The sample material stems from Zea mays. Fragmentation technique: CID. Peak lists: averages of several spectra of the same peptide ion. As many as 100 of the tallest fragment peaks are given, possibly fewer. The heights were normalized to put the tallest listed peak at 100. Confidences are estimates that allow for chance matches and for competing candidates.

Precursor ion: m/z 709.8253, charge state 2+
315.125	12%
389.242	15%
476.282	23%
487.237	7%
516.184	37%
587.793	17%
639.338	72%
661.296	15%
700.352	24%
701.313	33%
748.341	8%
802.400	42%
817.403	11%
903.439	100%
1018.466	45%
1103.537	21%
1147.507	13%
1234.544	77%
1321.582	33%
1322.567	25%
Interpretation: PSSEDTYYSLTR
Reliability: 99%
PTMs: none; Formula: C61H91N15O24; Order not fixed by the main ion series: L10-R12
Peak assignments: 389.24 y3, 476.28 y4, 639.34 y5, 802.40 y6, 903.44 y7, 1018.47 y8, 1147.51 y9, 1234.54 y10, 1321.58 y11, 661.30 y11²⁺, 516.18 b5, 701.31 precursor-NH3²⁺, 1322.57 y11 isotope